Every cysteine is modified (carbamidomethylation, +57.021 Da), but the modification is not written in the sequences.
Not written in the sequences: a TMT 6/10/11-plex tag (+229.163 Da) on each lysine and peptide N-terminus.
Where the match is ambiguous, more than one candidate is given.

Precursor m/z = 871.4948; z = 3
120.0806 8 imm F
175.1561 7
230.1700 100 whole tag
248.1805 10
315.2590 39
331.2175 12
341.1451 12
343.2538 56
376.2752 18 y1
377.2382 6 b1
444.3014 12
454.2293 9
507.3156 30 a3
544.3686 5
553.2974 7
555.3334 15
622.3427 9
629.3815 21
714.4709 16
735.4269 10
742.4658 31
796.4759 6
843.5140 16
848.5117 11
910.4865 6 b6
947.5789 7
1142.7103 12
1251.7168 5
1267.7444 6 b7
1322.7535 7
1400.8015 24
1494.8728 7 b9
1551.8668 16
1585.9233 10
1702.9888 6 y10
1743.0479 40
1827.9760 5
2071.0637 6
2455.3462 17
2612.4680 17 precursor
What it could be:
* FASFIDKVQFLEQQN[Ammonia-loss]K [0.20]
* FASFIDKVQFLEQ[Ammonia-loss]QNK [0.10]
* FASFIDKVQFLEQQ[Ammonia-loss]NK [0.10]
Localization is not certain.

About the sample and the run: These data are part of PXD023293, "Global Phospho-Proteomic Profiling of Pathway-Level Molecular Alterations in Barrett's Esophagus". The sample was obtained from Homo sapiens. Sample details: material: esophageal biopsy; multiplexed: Barrett's esophagus, paired adjacent normal and non-Barrett's control biopsies. Proteins were proteolysed with trypsin. Instrument | Q Exactive HF-X. Fragment peaks have been charge-reduced to 1+ wherever their charge could be determined.